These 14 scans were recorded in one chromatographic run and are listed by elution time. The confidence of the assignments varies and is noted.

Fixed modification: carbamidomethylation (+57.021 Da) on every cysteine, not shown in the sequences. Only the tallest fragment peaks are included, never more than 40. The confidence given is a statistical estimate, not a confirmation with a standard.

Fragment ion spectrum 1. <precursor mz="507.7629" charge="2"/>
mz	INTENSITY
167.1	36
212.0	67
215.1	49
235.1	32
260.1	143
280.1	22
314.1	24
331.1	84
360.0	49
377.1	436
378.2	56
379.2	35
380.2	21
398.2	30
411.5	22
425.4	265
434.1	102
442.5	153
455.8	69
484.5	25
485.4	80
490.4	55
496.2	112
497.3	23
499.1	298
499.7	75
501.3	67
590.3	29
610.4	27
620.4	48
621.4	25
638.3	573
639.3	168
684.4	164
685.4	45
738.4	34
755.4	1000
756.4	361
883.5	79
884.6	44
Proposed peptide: MKAGIHPNF
Est. probability: 99%
Alternatives: none found
Molecular formula: C46H71N13O11S | Error: -0.4 ppm | Explained intensity: 81%
Labelled peaks: y2 = 280.1, y3 = 377.1, y6 = 684.4, y7 = 755.4, y8 = 883.5, y8++ = 442.5, b2 = 260.1, b3 = 331.1, b5 = 501.3, b6 = 638.3, b8++ = 425.4, y4-H2O = 496.2, y7-NH3 = 738.4, b6-H2O = 620.4, precursor-H2O++ = 499.1, b6 13C = 639.3, y6 13C = 685.4, y7 13C = 756.4, y8 13C = 884.6

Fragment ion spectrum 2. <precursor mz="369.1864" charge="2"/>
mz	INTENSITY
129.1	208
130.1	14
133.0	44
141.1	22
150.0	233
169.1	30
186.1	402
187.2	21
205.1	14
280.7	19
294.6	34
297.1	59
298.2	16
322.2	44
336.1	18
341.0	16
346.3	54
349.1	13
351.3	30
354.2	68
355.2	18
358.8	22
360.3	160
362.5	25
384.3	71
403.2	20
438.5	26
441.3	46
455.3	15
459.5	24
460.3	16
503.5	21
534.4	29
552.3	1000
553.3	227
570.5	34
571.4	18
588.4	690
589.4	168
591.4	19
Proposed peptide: GKPTGFM
Est. probability: 99%
Alternatives: none found
Molecular formula: C33H52N8O9S | Error: +0.6 ppm | Explained intensity: 80%
Labelled peaks: y1 = 150.0, y2 = 297.1, y3 = 354.2, y5 = 552.3, b2 = 186.1, b4 = 384.3, b5 = 441.3, b6 = 588.4, b2-NH3 = 169.1, b6-H2O = 570.5, precursor-H2O++ = 360.3, y3 13C = 355.2, y5 13C = 553.3, b6 13C = 589.4

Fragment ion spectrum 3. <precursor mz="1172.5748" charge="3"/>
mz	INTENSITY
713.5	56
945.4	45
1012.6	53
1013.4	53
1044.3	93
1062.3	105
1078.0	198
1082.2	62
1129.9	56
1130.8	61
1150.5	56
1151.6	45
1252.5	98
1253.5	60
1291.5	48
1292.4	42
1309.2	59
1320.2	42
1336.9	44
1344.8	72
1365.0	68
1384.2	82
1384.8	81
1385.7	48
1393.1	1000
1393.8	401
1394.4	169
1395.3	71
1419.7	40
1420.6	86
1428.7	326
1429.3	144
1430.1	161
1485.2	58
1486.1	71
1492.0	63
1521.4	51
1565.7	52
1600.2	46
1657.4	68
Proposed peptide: unassigned

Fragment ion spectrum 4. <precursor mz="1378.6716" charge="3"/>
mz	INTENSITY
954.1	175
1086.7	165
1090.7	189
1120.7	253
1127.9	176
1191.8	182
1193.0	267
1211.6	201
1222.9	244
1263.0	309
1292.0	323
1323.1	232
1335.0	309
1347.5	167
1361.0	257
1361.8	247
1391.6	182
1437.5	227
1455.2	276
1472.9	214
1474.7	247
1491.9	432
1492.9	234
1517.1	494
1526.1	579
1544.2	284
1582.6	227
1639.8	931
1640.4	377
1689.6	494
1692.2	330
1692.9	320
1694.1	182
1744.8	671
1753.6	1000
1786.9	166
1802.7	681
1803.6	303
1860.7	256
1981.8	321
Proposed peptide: FNLGVVQVNN[+0.9840]PQELKSEGNNLFSIDNAAAFEELNGANR
Est. probability: 25%
Alternatives: FNLGVVQVN[+0.9840]NPQELKSEGNNLFSIDNAAAFEELNGANR (confidence 15%); FNLGVVQVNNPQELKSEGNNLFSIDN[+0.9840]AAAFEELNGANR (confidence 10%); FNLGVVQVNNPQ[+0.9840]ELKSEGNNLFSIDNAAAFEELNGANR (confidence 10%)
Too few site-determining ions to place the modification firmly.
Labelled peaks, taking the likeliest candidate: y10 = 1120.7, y11 = 1191.8, y12 = 1263.0, y14 = 1491.9, y16 = 1692.2, y20++ = 1090.7, y29++ = 1582.6, y30++ = 1639.8, b10 = 1086.7, y33++ or b33++ = 1802.7, y14 13C = 1492.9

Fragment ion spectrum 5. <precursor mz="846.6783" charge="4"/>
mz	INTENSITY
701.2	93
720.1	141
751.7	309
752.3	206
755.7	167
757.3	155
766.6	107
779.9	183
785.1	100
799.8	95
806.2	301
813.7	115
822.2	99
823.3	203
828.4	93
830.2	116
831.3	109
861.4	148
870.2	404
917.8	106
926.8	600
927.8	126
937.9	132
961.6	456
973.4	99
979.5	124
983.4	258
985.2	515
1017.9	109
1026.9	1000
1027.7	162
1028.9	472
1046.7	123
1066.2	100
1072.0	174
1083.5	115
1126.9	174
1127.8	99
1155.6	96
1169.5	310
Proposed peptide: GLEMASKNSQDGISLIQ[+0.9840]TAEGALTETHAILQR
Est. probability: 60%
Alternatives: GLEMASKNSQDGISLIQTAEGALTETHAILQ[+0.9840]R (confidence 15%)
Too few site-determining ions to place the modification firmly.
Labelled peaks, taking the likeliest candidate: y15++ = 806.2, y16++ = 870.2, y17++ = 926.8, y19++ = 1026.9, y20++ = 1083.5, y22++ = 1169.5, y27+++ = 961.6, y28+++ = 985.2, b10 = 1046.7, b15++ = 766.6, b18++ = 937.9, b19++ = 973.4, y29+++ or b20-H2O++ = 1028.9

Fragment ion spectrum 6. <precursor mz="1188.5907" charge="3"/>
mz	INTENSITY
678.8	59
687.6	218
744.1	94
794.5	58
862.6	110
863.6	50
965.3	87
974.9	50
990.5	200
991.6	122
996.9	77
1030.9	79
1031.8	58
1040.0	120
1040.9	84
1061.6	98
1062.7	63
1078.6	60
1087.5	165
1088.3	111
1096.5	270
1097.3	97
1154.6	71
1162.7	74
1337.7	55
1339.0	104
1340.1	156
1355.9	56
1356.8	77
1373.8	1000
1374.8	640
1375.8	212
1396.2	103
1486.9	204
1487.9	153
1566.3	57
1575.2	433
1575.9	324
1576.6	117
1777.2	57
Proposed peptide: EASQPNFLEQLDLSKYTLLPNTAGASTAEEAVR
Est. probability: 90%
Alternatives: none found
Molecular formula: C155H247N41O55 | Error: -8.1 ppm | Explained intensity: 66%
Labelled peaks: y8 = 862.6, y10 = 990.5, y11 = 1061.6, y12 = 1162.7, y14 = 1373.8, y14++ = 687.6, y15 = 1486.9, y15++ = 744.1, y19++ = 996.9, y26++ = 1396.2, y29++ = 1575.2, y14-NH3 = 1356.8, b18++ or y20++ = 1040.0, b19++ or y21++ = 1096.5, y8 13C = 863.6, y10 13C = 991.6, y11 13C = 1062.7, y14 13C = 1374.8, y15 13C = 1487.9

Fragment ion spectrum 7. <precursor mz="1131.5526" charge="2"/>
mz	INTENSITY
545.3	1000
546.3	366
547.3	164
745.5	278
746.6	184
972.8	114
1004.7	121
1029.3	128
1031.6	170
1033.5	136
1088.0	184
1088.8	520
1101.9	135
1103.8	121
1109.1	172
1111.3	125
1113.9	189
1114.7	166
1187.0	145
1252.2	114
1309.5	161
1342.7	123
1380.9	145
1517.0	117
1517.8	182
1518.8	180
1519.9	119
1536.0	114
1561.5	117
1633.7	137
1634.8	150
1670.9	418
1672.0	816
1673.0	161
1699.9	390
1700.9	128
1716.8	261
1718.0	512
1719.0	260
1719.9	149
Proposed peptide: MADPTIVEEVM[+15.9949]N[+0.9840]AVSIPVMAK
Est. probability: 35%
Alternatives: M[+15.9949]ADPTIVEEVMN[+0.9840]AVSIPVMAK (confidence 5%)
Too few site-determining ions to place the modification firmly.
Labelled peaks, taking the likeliest candidate: y5 = 545.3, y7 = 745.5, y15 = 1633.7, b14 = 1517.8, b16 = 1718.0, b16-H2O = 1699.9, y5 13C = 546.3, b14 13C = 1518.8, y15 13C = 1634.8, b16 13C = 1719.0

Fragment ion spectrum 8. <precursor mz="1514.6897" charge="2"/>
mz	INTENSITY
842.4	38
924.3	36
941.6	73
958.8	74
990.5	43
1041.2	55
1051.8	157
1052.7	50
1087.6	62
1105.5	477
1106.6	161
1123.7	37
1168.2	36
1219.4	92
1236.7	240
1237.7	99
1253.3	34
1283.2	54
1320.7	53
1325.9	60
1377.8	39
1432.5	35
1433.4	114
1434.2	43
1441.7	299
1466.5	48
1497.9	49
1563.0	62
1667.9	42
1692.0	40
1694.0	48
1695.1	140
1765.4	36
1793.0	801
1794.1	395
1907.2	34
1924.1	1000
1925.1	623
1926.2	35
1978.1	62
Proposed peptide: TTDVTGIIHLPEGVEMVMPGDNTEMNVE
Est. probability: 90%
Alternatives: none found
Molecular formula: C127H206N32O47S3 | Error: -7.5 ppm | Explained intensity: 75%
Labelled peaks: y10 = 1105.5, y11 = 1236.7, y15 = 1695.1, y18 = 1978.1, b10 = 1051.8, b15 = 1563.0, b16 = 1694.0, b17 = 1793.0, b18 = 1924.1, y9-H2O = 990.5, y10-H2O = 1087.6, b10 13C = 1052.7, y10 13C = 1106.6, y11 13C = 1237.7, b17 13C = 1794.1, b18 13C = 1925.1

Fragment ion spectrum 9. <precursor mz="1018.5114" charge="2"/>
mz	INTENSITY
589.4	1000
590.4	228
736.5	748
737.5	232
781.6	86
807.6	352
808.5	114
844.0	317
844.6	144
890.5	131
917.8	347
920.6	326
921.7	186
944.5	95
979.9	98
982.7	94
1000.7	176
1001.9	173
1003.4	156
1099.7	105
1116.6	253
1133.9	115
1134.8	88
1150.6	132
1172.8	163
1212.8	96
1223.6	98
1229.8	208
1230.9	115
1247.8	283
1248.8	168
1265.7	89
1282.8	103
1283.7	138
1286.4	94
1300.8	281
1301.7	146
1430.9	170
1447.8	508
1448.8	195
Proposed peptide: SDFPNQ[+0.9840]VNNVLAFPGIFR
Est. probability: 35%
Alternatives: SDFPN[+0.9840]QVNNVLAFPGIFR (confidence 30%); SDFPNQVN[+0.9840]NVLAFPGIFR (confidence 10%); SDFPNQVNN[+0.9840]VLAFPGIFR (confidence 10%)
Too few site-determining ions to place the modification firmly.
Labelled peaks, taking the likeliest candidate: y5 = 589.4, y6 = 736.5, y7 = 807.6, y8 = 920.6, y10 = 1133.9, y11 = 1247.8, y15++ = 844.0, y16++ = 917.8, b10 = 1116.6, b12 = 1300.8, b13 = 1447.8, b12-NH3 = 1283.7, b11 or y11-H2O = 1229.8, y5 13C = 590.4, y6 13C = 737.5, y7 13C = 808.5, y8 13C = 921.7, y10 13C = 1134.8, y11 13C = 1248.8, b12 13C = 1301.7, b13 13C = 1448.8

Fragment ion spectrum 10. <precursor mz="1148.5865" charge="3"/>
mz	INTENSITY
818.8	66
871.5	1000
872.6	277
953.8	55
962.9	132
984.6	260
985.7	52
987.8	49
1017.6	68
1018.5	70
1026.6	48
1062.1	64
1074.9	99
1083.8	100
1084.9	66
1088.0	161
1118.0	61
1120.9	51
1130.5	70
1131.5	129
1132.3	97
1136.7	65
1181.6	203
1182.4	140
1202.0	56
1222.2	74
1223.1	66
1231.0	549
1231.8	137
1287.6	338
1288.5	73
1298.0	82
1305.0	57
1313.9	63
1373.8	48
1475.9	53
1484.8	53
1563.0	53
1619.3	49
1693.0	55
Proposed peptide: no confident match

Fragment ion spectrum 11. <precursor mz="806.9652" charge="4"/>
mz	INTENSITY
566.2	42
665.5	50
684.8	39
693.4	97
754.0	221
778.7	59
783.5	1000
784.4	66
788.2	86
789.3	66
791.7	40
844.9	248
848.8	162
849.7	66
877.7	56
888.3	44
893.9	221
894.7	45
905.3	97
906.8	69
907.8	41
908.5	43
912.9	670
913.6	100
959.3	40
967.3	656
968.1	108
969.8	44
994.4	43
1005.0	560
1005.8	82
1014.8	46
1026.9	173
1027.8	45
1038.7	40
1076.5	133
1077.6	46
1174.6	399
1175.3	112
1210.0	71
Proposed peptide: LVIYGFLAPVVN[+0.9840]ELPIEGVKKQ[+0.9840]LVSVIER
Est. probability: 65%
Alternatives: LVIYGFLAPVVNELPIEGVKKQ[+0.9840]LVSVIER picked at isotope +1 (confidence 5%)
Either deamidation, or the instrument picked a heavier isotope.
Labelled peaks, taking the likeliest candidate: y15++ = 848.8, y16++ = 905.3, y17++ = 969.8, y18++ = 1026.9, y19++ = 1076.5, y21++ = 1174.6, y21+++ = 783.5, y23+++ = 844.9, y24+++ = 893.9, y25+++ = 912.9, y26+++ = 967.3, y27+++ = 1005.0, b6 = 693.4, b8 = 877.7

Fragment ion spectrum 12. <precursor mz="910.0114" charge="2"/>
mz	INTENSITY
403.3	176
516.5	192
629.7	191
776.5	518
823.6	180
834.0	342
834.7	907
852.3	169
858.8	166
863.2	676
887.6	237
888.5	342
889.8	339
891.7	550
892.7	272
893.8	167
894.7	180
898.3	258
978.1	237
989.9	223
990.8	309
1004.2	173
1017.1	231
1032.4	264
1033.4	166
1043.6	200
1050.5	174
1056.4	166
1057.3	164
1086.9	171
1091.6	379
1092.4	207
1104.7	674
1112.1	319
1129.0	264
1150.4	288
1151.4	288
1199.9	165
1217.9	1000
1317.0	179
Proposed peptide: SLSQSVLNTIFLLIDR
Est. probability: 99%
Alternatives: none found
Molecular formula: C82H139N21O25 | Error: -9.3 ppm | Explained intensity: 31%
Labelled peaks: y3 = 403.3, y4 = 516.5, y5 = 629.7, y6 = 776.5, y7 = 889.8, y8 = 990.8, y9 = 1104.7, y10 = 1217.9, y11 = 1317.0, b10 = 1043.6

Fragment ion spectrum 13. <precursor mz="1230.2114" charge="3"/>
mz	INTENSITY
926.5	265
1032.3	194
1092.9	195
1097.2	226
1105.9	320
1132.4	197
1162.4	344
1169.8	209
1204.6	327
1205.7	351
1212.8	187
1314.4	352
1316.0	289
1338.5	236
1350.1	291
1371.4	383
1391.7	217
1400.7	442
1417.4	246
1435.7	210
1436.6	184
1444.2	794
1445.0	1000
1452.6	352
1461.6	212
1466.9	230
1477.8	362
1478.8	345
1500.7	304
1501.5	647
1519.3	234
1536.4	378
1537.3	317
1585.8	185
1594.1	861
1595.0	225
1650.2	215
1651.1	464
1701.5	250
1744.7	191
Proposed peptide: NSSTIDALSTMVM[+15.9949]EGSMVKVISWYDNESGYSN[+0.9840]R
Est. probability: 30%
Alternatives: NSSTIDALSTM[+15.9949]VMEGSMVKVISWYDNESGYSN[+0.9840]R (confidence 25%); NSSTIDALSTMVMEGSM[+15.9949]VKVISWYDN[+0.9840]ESGYSNR (confidence 20%); NSSTIDALSTMVMEGSM[+15.9949]VKVISWYDNESGYSN[+0.9840]R (confidence 10%)
Too few site-determining ions to place the modification firmly.
Labelled peaks, taking the likeliest candidate: y10 = 1205.7, y23++ = 1350.1, y24++ = 1400.7, y25++ = 1444.2, y26++ = 1500.7, y27++ = 1536.4, y28++ = 1594.1, y29++ = 1650.2, y31++ = 1744.7, b21++ = 1105.9, y12-NH3 = 1461.6, y19++ or b21-H2O++ = 1097.2, y11 or y24-H2O++ = 1391.7

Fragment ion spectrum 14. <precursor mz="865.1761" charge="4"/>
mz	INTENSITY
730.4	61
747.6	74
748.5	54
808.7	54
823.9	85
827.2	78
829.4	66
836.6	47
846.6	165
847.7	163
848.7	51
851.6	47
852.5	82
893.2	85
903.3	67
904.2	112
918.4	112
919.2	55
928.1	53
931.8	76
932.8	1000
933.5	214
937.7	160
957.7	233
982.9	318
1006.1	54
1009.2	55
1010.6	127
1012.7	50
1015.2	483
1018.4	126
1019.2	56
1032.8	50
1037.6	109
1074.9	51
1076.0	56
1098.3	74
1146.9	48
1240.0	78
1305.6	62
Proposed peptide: KKFLEADIGITGCNFAIADTGSVSLVTNEGN[+0.9840]GR picked at isotope +2
Est. probability: 20%
Alternatives: KKFLEADIGITGCNFAIADTGSVSLVTNEGNGR picked at isotope +3 (confidence 15%); KKFLEADIGITGCN[+0.9840]FAIADTGSVSLVTNEGNGR picked at isotope +2 (confidence 10%); KKFLEADIGITGCNFAIADTGSVSLVTN[+0.9840]EGNGR picked at isotope +2 (confidence 5%)
Either deamidation, or the instrument picked a heavier isotope.
Labelled peaks, taking the likeliest candidate: b29+++ = 1018.4, y8-H2O = 829.4

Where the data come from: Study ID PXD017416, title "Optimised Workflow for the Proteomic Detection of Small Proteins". Sample: Bacillus subtilis subsp. subtilis str. 168. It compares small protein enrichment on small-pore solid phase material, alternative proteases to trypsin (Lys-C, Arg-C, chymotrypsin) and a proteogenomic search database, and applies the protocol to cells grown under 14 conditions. Sample conditions: strain: 168 trp+; material: cells (intracellular proteins); extract: Arg-C digest; method: LTQ Orbitrap Elite, CID. Digestion: trypsin. MS2 fragmentation method: CID. Fragment masses are of low resolution, good to about 0.5 m/z.